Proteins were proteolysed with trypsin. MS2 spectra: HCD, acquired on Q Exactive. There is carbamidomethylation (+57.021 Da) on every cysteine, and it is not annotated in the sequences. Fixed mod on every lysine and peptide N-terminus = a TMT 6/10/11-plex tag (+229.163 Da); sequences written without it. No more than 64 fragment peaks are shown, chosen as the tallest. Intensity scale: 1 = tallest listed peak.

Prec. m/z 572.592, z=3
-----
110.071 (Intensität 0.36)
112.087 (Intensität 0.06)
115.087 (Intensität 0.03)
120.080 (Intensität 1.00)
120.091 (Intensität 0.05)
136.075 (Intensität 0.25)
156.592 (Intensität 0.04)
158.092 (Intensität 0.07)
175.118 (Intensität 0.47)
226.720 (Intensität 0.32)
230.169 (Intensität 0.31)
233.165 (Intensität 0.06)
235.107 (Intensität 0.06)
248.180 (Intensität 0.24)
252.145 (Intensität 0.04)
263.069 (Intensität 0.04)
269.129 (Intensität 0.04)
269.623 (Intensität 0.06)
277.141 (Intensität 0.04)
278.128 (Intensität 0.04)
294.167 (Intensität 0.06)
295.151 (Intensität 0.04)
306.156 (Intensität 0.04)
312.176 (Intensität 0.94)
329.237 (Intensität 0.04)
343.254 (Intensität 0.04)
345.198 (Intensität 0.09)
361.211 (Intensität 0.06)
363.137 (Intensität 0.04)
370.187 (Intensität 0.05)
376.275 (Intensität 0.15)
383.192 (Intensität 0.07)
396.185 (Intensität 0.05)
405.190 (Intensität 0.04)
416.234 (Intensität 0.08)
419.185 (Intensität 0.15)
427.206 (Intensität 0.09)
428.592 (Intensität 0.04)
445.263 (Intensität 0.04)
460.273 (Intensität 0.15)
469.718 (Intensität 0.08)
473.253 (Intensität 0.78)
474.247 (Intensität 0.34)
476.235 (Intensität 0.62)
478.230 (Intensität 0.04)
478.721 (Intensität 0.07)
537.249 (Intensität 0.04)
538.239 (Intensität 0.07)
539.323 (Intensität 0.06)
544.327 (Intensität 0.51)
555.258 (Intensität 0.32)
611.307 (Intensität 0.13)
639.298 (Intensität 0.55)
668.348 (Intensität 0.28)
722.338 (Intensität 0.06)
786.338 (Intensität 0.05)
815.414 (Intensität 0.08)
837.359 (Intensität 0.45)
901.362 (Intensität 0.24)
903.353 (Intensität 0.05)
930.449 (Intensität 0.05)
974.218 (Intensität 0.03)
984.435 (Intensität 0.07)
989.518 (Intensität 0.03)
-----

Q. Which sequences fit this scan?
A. {"MDYM(+15.99)DFIQDHR": 0.99}

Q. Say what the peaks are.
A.
imm F 120.080
y2 312.176
b2 476.235
b3 639.298
y1 175.118
b5-CH4SO 837.359
imm H 110.071
y4 555.258
cleaved tag 230.169
y5 668.348
imm Y 136.075
b5 901.362
a3 611.307
y3 427.206
y6 815.414
b6-CH4SO 984.435
y1-NH3 158.092
y4-NH3 538.239
b1 361.211
imm R-NH3 112.087
y2-H2O 294.167
b4-CH4SO 722.338
y4-NH3++ 269.623
b4 786.338
y7 930.449
y4-H2O++ 269.129
M(+15.99)D internal 263.069
y4-H2O 537.249
y2++ 156.592
y2-NH3 295.151

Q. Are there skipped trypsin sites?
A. None were missed.

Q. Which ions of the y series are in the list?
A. y1, y2, y3, y4, y5, y6 and y7.